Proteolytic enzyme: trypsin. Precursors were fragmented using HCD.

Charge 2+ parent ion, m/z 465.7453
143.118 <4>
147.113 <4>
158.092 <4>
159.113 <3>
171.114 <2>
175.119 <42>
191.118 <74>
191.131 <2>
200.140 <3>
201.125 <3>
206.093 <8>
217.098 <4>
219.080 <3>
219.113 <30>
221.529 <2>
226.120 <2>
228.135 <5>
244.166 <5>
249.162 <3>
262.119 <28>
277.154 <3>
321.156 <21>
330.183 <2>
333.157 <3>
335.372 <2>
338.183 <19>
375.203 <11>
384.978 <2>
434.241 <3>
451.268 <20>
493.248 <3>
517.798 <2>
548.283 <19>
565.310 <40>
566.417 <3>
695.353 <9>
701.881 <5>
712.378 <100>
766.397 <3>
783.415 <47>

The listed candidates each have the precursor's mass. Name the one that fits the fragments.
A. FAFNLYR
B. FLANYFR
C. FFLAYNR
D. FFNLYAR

A

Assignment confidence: confident, 99%
Peaks accounted for: 175.119 -> y1; 338.183 -> y2; 451.268 -> y3; 565.310 -> y4; 712.378 -> y5; 783.415 -> y6; 219.113 -> b2; 158.092 -> y1-NH3; 321.156 -> y2-NH3; 434.241 -> y3-NH3; 548.283 -> y4-NH3; 695.353 -> y5-NH3; 191.118 -> a2; 200.140 -> int NL-CO; 228.135 -> int NL; 249.162 -> int LY-CO; 262.119 -> int FN; 277.154 -> int LY; 333.157 -> int AFN; 375.203 -> int FNL